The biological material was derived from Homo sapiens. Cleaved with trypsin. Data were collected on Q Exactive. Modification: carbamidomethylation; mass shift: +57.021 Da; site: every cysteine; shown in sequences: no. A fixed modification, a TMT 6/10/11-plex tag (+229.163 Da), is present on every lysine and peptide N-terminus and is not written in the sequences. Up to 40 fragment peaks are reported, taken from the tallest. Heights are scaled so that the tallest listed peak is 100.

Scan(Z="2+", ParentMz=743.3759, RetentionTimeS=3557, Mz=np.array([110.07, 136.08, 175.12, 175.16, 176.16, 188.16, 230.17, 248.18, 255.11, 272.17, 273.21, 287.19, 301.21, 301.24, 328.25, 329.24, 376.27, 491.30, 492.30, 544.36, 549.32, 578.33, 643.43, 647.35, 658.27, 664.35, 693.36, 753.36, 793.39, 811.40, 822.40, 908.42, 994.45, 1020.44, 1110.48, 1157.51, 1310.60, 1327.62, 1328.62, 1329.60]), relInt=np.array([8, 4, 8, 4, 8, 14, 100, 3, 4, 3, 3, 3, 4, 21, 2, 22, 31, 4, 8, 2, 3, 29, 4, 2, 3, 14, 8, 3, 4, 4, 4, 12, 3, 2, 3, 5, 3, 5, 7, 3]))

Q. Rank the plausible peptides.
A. VYGDEN[Deamidated]SDK, probability 99%

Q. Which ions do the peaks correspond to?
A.
230.17: intact tag
376.27: y1
578.33: y3
329.24: b1
301.24: a1
664.35: b4
908.42: b6
693.36: y4
492.30: b2
1157.51: y8
793.39: b5
136.08: Imm-Y
822.40: y5
491.30: y2
549.32: b3
994.45: y7
1110.48: b8